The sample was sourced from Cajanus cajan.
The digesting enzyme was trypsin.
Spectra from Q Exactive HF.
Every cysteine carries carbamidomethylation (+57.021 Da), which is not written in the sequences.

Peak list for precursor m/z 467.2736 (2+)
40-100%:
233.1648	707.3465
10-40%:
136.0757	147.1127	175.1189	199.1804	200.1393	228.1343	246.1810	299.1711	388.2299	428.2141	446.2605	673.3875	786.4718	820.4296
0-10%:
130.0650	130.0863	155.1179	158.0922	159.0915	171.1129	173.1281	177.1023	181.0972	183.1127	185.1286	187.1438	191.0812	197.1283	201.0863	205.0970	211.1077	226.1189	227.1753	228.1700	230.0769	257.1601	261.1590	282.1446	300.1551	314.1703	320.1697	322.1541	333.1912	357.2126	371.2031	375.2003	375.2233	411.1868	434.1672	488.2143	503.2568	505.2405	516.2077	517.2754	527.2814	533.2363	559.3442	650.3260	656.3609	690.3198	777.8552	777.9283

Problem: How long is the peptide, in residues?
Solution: Residues: 8.

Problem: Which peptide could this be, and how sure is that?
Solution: FLNIAEVK [high]

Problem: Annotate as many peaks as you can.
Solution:
y1-NH3 130.0863
y1 147.1127
y2-H2O 228.1700
a2 233.1648
y2 246.1810
b2 261.1590
internal AEV-H2O 282.1446
internal NIA 299.1711
internal AEV 300.1551
internal IAE 314.1703
y3-H2O 357.2126
b3 375.2003
y3 375.2233
internal NIAE 428.2141
y4 446.2605
y5 559.3442
y6-NH3 656.3609
y6 673.3875
y7 786.4718
Probable second peptide in the scan: IIGFDNVR [z=2] - y1 175.1189, b2 227.1753, y3 388.2299, y4 503.2568, y5 650.3260, y6 707.3465, y7 820.4296